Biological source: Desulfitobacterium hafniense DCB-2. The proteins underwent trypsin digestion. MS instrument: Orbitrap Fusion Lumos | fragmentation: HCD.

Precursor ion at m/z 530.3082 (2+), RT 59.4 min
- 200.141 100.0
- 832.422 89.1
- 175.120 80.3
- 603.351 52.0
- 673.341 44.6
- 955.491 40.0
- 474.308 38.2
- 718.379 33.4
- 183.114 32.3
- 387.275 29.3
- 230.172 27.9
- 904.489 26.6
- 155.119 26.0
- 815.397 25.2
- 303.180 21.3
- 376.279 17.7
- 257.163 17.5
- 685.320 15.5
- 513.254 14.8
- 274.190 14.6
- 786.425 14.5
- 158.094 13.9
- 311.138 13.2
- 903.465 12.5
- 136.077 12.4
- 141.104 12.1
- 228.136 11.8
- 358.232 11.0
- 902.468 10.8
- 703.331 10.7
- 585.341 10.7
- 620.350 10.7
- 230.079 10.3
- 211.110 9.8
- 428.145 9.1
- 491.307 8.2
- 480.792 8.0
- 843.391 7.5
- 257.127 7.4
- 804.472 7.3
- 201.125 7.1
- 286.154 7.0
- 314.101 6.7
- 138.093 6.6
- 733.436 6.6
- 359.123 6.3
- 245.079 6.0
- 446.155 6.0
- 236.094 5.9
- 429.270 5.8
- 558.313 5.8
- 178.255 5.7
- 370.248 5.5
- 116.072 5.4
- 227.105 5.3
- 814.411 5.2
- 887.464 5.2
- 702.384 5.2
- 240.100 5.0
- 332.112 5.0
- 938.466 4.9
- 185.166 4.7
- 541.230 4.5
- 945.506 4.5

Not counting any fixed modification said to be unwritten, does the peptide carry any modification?
Yep: a TMT 6/10/11-plex tag on the N-terminus.

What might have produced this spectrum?
[TMT6plex]-QAEDLVR, probability 0.99

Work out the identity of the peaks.
175.120  y1 +R
274.190  y2 +V
387.275  y3 +L
702.384  y6 +AED
358.232  b1 +[TMT6plex]-Q
429.270  b2 +A
558.313  b3 +E
673.341  b4 +D
786.425  b5 +L
158.094  y1-NH3
257.163  y2-NH3
370.248  y3-NH3
230.172  intact tag

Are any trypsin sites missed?
No.

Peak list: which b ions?
b1, b2, b3, b4 and b5.